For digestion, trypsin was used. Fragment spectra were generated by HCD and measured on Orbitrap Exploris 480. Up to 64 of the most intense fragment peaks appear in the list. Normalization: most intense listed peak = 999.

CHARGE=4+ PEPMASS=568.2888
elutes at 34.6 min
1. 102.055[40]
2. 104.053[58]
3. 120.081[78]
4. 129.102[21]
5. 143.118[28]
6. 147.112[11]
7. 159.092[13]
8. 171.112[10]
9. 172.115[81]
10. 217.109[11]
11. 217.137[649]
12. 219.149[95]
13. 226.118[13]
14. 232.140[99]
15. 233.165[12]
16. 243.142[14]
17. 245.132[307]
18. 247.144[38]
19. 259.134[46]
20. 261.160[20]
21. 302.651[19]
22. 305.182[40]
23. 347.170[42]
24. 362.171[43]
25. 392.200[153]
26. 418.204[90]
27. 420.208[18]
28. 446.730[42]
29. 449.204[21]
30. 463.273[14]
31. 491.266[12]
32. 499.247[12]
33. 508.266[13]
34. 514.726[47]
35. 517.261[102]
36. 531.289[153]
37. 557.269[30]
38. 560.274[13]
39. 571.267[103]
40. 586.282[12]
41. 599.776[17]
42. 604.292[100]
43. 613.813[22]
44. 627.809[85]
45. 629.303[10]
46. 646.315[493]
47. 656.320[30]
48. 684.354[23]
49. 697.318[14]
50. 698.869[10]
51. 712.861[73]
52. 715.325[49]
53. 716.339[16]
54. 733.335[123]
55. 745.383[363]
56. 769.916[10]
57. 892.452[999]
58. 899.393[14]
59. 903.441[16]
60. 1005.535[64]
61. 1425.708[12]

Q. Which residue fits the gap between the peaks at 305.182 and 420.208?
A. Observed difference: 115.026. Matching residue: aspartate (D). Residue mass: 115.027.

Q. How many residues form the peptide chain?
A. Its length is 20 residues.

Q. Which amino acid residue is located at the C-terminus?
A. The residue is lysine (K).

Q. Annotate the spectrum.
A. 102.06 imm E, 104.05 imm M, 129.10 y1-H2O, 147.11 y1, 159.09 imm W, 226.12 b2-NH3, 243.14 b2, 259.13 y5²⁺, 302.65 y6²⁺, 305.18 y3, 420.21 y4, 449.20 b7²⁺, 499.25 y5-H2O, 514.73 b8²⁺, 517.26 y5, 571.27 b9²⁺, 586.28 y6-H2O, 604.29 y6, 627.81 b10²⁺, 684.35 b11²⁺, 712.86 b12²⁺, 715.33 y7-H2O, 733.34 y7, 903.44 y9

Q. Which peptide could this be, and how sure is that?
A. NKWMAEHMLLLGIESPDGTK (99%)
Likely also present: MIFVDLADGR, charge 2, m/z 568.79; its peaks: 232.14 y2, 245.13 b2, 347.17 y3, 392.20 b3, 418.20 y4, 491.27 b4, 531.29 y5, 646.32 y6, 745.38 y7, 892.45 y8, 1005.54 y9